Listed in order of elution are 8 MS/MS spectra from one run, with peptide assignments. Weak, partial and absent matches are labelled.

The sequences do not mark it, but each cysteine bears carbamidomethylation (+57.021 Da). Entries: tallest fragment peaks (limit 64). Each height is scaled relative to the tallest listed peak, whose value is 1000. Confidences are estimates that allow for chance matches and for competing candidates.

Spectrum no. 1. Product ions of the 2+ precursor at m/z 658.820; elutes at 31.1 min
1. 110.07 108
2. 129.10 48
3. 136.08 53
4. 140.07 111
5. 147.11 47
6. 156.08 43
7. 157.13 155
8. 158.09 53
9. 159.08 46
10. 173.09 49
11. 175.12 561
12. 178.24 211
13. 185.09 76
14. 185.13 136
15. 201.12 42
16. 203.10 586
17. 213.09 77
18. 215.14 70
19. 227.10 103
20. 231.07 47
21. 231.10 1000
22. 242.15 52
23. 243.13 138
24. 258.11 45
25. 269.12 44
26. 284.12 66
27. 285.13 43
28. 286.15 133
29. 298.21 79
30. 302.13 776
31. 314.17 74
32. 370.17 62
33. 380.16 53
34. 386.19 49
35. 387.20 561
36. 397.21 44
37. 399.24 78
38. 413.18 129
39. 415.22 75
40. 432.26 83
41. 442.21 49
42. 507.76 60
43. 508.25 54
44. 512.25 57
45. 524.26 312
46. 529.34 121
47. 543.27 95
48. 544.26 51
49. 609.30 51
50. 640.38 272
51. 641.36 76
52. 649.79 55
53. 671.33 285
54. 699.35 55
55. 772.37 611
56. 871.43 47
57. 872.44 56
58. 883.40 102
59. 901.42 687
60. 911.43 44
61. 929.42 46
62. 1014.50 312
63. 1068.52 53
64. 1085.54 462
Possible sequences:
#1 TEALETFHPDR at M+1, 0.99
Molecular formula: C57H86N16O20
Share of listed intensity explained: 75%
Peaks accounted for:
y1: 175.12
y3: 387.20
y4: 524.26
y5: 671.33
y6: 772.37
y7: 901.42
y8: 1014.50
y8^2: 507.76
y9: 1085.54
y9^2: 543.27
b2: 231.10
b3: 302.13
b4: 415.22
b5: 544.26
y1-17: 158.09
y3-17: 370.17
y7-18: 883.40
y7-18^2: 442.21
y9-17: 1068.52
b2-18: 213.09
b3-18: 284.12
b4-18: 397.21
b8-18: 911.43
a2: 203.10
AL-28 internal: 157.13
AL internal: 185.13
LE-28 internal: 215.14
LE internal: 243.13
FH internal: 285.13
EAL internal: 314.17
immonium H: 110.07

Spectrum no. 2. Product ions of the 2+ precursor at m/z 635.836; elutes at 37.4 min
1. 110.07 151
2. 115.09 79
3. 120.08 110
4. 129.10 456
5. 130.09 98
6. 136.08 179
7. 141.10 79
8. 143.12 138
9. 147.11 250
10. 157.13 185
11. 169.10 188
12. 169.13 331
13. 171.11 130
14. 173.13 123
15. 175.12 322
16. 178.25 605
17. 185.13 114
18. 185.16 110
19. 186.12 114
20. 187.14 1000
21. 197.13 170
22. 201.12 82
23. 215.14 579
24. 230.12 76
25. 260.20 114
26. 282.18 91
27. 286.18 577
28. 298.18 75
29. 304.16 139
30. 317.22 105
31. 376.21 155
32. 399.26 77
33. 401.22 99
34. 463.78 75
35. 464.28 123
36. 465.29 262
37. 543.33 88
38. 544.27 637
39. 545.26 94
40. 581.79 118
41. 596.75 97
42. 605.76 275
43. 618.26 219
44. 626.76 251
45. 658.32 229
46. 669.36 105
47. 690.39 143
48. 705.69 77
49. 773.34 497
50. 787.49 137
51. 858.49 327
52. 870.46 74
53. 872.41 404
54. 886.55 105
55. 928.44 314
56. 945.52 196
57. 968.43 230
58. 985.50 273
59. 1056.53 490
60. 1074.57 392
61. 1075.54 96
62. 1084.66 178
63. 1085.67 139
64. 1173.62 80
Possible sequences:
#1 TLALVN(deam)NPGNEK, 0.95
Molecular formula: C54H91N15O20
Share of listed intensity explained: 41%
Peaks accounted for:
y1: 147.11
y5: 544.27
y6: 658.32
y7: 773.34
y8: 872.41
y9: 985.50
y10: 1056.53
b2: 215.14
b3: 286.18
b4: 399.26
y1-18: 129.10
y1-17: 130.09
b2-18: 197.13
a2: 187.14

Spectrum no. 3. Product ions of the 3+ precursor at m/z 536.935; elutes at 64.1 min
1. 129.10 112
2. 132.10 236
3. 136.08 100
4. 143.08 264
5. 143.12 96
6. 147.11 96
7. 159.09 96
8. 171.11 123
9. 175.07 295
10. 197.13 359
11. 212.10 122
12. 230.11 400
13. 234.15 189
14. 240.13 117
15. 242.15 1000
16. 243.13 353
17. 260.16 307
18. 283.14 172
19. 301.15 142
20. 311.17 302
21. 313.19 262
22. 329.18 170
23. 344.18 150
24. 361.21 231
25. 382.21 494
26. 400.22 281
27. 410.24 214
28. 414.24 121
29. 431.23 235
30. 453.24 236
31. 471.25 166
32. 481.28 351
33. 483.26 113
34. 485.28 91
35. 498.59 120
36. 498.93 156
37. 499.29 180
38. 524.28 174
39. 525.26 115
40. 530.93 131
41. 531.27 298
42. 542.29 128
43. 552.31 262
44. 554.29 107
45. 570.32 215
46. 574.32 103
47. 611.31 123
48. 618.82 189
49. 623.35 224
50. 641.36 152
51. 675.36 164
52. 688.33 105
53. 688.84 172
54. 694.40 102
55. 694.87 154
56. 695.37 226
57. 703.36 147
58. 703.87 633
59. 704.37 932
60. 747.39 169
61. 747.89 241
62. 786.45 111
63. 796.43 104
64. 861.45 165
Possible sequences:
#1 DSGLDVVVGLRPESK + a calcium ion in place of two protons (+37.947 Da) (site open), 0.40
#2 anything else, 0.60
Peaks accounted for:
y1: 147.11
y2: 234.15
y11^2: 618.82
y12^2: 675.36
y13^2: 703.87
y14^2: 747.39
y14^3: 498.59
b13^2: 688.33
y1-18: 129.10
y13-18^2: 694.87
a2: 175.07
precursor-18^3: 530.93
y14^3+i: 498.93
b13^2+i: 688.84
y13-18^2+i: 695.37
y13^2+i: 704.37
y14^2+i: 747.89

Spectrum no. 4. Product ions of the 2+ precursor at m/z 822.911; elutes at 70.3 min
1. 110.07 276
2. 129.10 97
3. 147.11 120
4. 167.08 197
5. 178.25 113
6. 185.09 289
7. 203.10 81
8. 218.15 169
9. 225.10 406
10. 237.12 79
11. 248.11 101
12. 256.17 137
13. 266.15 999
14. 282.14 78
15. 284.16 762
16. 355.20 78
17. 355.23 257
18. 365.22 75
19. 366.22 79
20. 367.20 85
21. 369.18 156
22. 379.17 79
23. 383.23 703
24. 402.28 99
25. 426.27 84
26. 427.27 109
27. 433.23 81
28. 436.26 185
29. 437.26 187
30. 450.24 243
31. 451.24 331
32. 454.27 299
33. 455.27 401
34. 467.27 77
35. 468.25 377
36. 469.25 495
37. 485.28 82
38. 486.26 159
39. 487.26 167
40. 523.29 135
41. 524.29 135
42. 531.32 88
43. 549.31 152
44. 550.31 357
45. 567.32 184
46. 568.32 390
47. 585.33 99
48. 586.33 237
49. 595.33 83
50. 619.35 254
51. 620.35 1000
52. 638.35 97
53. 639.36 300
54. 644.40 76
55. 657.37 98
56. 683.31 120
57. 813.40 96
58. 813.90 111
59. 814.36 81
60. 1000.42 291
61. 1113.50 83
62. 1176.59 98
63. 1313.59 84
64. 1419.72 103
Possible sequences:
#1 HSATASGAMADIEALAK at M+1, 0.99
Molecular formula: C68H114N20O25S
Share of listed intensity explained: 18%
Species: Moorella thermoacetica
Peaks accounted for:
y1: 147.11
y2: 218.15
y5: 531.32
y6: 644.40
y12: 1176.59
y15: 1419.72
b2: 225.10
b8: 683.31
b9: 814.36
b11: 1000.42
b12: 1113.50
b14: 1313.59
y1-18: 129.10
b4-18: 379.17
precursor-18^2: 813.40
immonium H: 110.07
precursor-18^2+i: 813.90

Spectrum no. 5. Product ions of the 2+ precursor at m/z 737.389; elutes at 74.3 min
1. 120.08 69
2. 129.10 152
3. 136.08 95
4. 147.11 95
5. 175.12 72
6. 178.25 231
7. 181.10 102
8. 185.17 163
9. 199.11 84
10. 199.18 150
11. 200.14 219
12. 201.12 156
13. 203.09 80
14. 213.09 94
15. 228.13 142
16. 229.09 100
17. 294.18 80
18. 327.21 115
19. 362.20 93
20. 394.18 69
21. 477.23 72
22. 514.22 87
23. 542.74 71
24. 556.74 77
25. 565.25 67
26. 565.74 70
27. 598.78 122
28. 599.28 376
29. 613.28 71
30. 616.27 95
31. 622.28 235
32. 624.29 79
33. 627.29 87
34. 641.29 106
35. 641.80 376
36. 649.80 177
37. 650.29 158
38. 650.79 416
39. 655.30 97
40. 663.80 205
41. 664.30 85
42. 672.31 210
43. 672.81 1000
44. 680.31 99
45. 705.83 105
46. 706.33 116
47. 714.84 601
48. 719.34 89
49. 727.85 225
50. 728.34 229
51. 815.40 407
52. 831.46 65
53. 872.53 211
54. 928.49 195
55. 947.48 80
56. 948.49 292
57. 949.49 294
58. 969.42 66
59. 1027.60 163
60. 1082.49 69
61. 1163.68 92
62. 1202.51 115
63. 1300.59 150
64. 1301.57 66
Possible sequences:
#1 MAEDPLTAVAIGTGK, 0.45
#2 anything else, 0.55
Peaks accounted for:
y1: 147.11
y4: 362.20
y11: 1027.60
b2: 203.09
y1-18: 129.10

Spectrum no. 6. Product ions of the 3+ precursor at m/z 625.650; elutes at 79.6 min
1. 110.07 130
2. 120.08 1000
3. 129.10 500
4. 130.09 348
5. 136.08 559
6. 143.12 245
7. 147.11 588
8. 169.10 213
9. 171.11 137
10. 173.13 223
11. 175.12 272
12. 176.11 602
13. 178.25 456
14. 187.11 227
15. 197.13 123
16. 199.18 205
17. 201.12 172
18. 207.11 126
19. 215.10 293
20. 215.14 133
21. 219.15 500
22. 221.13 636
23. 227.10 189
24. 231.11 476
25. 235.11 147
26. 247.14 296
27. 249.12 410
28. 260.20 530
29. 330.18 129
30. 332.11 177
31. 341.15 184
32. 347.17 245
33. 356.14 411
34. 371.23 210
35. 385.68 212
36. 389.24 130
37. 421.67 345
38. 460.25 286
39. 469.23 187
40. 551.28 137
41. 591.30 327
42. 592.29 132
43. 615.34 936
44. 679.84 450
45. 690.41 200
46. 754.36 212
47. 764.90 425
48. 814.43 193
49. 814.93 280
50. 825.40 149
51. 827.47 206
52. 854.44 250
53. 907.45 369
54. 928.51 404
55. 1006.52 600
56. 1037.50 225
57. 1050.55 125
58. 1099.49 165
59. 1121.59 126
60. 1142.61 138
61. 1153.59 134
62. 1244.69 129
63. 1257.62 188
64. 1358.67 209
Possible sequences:
#1 ILVTHDLEEAYMLGDR, 0.85
#2 anything else, 0.15
Molecular formula: C82H131N21O27S
Share of listed intensity explained: 16%
Peaks accounted for:
y1: 175.12
y3: 347.17
y4: 460.25
y5: 591.30
y6: 754.36
y7: 825.40
b9: 1050.55
b10: 1121.59
b13^2: 764.90
a2: 199.18
immonium H: 110.07
immonium Y: 136.08

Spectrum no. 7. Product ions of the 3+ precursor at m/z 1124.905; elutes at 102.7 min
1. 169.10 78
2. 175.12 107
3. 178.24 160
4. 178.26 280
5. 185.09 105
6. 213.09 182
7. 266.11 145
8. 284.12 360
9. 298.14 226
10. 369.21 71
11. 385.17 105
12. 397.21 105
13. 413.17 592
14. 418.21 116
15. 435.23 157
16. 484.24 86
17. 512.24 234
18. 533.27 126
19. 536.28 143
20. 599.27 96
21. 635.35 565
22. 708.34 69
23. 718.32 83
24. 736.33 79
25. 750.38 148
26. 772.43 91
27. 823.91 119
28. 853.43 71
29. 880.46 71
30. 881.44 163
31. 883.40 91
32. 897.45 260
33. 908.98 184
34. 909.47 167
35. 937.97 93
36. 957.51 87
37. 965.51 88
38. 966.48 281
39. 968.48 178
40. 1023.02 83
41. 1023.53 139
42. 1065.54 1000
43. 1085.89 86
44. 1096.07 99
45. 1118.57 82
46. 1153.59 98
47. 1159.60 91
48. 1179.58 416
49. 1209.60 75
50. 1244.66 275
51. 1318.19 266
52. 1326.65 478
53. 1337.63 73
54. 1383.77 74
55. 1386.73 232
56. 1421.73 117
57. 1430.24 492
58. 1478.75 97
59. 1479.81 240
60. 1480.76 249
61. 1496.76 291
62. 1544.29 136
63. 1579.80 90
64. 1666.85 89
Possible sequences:
#1 DPAEVSHFGLRPTAPEGIGIFNPAFDVTPYR at M+2, 0.99
Molecular formula: C155H228N40O45
Share of listed intensity explained: 82%
Peaks accounted for:
y1: 175.12
y3: 435.23
y4: 536.28
y5: 635.35
y6: 750.38
y7: 897.45
y8: 968.48
y9: 1065.54
y9^2: 533.27
y10: 1179.58
y11: 1326.65
y13: 1496.76
y15: 1666.85
y21^2: 1159.60
y23^2: 1244.66
y24^2: 1318.19
y25^2: 1386.73
y26^2: 1430.24
y28^2: 1544.29
y29^2: 1579.80
y30^3: 1085.89
b2: 213.09
b3: 284.12
b4: 413.17
b5: 512.24
b6: 599.27
b7: 736.33
b8: 883.40
b11: 1209.60
b14: 1478.75
b17^2: 881.44
b18^2: 937.97
b19^2: 966.48
b20^2: 1023.02
b22^2: 1153.59
y3-17: 418.21
y12-18: 1421.73
b3-18: 266.11
b7-18: 718.32
a2: 185.09
a4: 385.17
a5: 484.24
a7: 708.34
precursor-17^3: 1118.57
PA internal: 169.10
PAE internal: 298.14
PAEV internal: 397.21
b20^2+i: 1023.53

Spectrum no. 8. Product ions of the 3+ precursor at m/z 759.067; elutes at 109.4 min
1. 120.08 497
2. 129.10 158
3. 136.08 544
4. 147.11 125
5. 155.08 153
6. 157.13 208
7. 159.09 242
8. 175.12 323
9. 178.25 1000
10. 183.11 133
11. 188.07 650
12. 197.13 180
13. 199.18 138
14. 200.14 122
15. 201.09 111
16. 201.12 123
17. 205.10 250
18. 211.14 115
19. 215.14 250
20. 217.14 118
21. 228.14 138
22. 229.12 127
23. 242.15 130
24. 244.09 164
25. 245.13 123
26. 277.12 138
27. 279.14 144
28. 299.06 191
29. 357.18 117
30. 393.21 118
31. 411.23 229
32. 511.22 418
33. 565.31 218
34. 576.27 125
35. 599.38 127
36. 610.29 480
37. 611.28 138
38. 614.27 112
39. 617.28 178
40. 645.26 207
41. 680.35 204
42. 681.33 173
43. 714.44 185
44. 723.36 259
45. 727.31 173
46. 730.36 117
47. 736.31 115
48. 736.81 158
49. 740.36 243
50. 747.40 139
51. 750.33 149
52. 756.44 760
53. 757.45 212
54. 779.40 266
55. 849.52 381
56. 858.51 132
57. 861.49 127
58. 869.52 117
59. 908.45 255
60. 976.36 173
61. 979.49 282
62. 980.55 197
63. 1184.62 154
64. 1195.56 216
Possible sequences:
#1 VPGIAAIAVGMVSEAEVDYNLR at M+1, 0.90
Molecular formula: C100H164N26O32S
Share of listed intensity explained: 23%
Peaks accounted for:
y1: 175.12
y4: 565.31
y5: 680.35
y6: 779.40
y7: 908.45
y8: 979.49
y10: 1195.56
b2: 197.13
b10: 849.52
b11: 980.55
AVG internal: 228.14
GIA internal: 242.15
immonium Y: 136.08

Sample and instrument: The sample derives from Moorella thermoacetica ATCC 39073. Recorded for this sample: strain: ATCC 39073. Digestion: trypsin. Run on Orbitrap Fusion Lumos, fragmented with HCD.